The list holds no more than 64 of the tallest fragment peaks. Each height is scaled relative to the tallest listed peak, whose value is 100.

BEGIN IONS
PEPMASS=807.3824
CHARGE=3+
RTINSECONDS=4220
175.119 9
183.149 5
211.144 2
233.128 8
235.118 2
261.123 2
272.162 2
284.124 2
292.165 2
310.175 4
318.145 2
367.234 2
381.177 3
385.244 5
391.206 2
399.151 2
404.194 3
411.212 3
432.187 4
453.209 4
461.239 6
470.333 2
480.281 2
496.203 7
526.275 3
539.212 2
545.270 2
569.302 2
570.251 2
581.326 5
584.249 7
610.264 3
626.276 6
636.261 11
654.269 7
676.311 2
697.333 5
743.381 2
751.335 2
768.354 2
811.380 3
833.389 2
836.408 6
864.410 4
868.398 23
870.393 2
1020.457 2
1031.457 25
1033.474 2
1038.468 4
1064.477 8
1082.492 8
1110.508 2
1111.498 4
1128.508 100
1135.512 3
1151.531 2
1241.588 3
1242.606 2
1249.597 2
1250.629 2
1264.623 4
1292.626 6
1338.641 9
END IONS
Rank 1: YKHPPGEDGTPLPYGNIMYDR (prob. 99%)
Elemental formula: C109H158N28O33S; Calculated mass: 2419.1267 Da; Precursor mass error: -0.5 ppm; Matched intensity: 72%; Bonds covered: 12 of 20; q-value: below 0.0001; Residues whose order the peaks leave open: Y1-K2, H3-P4, P5-T10, Y19-D20
Peak annotations: 175.119 is y1; 453.209 is y3; 584.249 is y4; 697.333 is y5; 811.380 is y6; 868.398 is y7; 1031.457 is y8; 1128.508 is y9; 1241.588 is y10; 1338.641 is y11; 292.165 is b2; 526.275 is b4; 1082.492 is b10; 1292.626 is b12; 1110.508 is y9-H2O; 1111.498 is y9-NH3; 411.212 is b3-H2O; 1064.477 is b10-H2O; 768.354 is b14-NH3++; 1264.623 is a12; 183.149 is PL-CO internal; 211.144 is PL internal; 233.128 is PY-CO internal; 235.118 is HP internal; 261.123 is PY internal; 284.124 is PGE internal; 318.145 is PYG internal; 381.177 is PPGE internal; 399.151 is PGED internal; 432.187 is PYGN internal; 496.203 is PPGED internal; 545.270 is PYGNI internal; 676.311 is PYGNIM internal

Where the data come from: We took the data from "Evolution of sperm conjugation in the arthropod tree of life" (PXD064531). The sample: organism: Cuerna striata; material: spermatostyles (pooled from several males); extract: SDS-PAGE gel slice, in-gel tryptic digest; fraction: gel slice 3. For digestion, trypsin was used. Acquired on Orbitrap Fusion Lumos.